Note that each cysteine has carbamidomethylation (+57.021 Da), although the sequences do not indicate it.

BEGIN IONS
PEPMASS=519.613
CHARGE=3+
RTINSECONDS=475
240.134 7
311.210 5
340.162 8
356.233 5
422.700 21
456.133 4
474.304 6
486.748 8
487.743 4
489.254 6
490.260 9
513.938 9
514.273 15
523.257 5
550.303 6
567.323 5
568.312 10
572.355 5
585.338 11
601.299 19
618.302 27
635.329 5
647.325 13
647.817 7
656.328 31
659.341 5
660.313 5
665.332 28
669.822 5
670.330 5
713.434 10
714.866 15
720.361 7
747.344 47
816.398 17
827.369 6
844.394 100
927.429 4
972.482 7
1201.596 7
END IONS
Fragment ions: 489.254: y3 +WQR, 618.302: y4 +E, 747.344: y5 +E, 844.394: y6 +P, 422.700: y6^2+, 972.482: y7 +K, 486.748: y7^2+, 1201.596: y9 +TQ, 601.299: y9^2+, 665.332: y10^2+ +Q, 714.866: y11^2+ +V, 356.233: b3 +KVQ, 585.338: b5 +TQ, 713.434: b6 +K, 827.369: y6-NH3, 656.328: y10-H2O^2+, 567.323: b5-H2O, 568.312: b5-NH3, 513.938: parent-NH3^3+, 514.273: parent-NH3^3+ M+1
Candidate: KVQTQKPEEWQR
Confidence: very strong, 99%
Could also be: none in contention
PTMs: none
Elemental formula: C68H109N21O21
Monoisotopic mass: 1555.8107 Da
Matched intensity: 75%
Backbone bonds with an ion: 8 of 11
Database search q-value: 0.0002

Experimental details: Sample: Adineta vaga. Experimental condition: material: whole animal soluble protein extract. Proteolysis: trypsin. Spectra were acquired on timsTOF Pro.